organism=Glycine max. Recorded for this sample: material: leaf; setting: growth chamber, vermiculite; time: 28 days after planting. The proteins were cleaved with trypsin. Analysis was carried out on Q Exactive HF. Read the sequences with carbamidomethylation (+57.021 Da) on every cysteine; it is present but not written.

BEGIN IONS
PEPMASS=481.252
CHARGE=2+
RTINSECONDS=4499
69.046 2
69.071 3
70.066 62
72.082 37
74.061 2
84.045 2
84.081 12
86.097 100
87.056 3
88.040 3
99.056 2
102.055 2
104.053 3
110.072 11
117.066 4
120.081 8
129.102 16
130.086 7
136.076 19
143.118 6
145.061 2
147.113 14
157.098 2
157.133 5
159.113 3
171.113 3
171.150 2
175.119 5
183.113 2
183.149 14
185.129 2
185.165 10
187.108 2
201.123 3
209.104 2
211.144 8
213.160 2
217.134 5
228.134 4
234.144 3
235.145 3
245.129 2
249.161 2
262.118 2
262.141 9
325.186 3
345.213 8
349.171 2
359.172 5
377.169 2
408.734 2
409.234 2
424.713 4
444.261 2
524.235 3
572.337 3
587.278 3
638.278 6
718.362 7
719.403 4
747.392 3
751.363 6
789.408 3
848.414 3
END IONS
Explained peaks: 147.113 is y1; 262.141 is y2; 377.169 is y3; 524.235 is y4; 638.278 is y5; 751.363 is y6; 848.414 is y7; 424.713 is y7++; 211.144 is b2; 129.102 is y1-H2O; 130.086 is y1-NH3; 183.149 is a2; 228.134 is internal LN; 262.118 is internal NF; 325.186 is internal PLN; 70.066 is imm. P; 84.081 is imm. K-NH3; 86.097 is imm. L/I; 87.056 is imm. N; 88.040 is imm. D; 120.081 is imm. F
Leading candidate: IPLNFDDK - 0.99
Mods: none; Share of listed intensity explained: 60%; Bond coverage: 7 of 7; Observed mass: 960.489 Da; Order taken from the database: none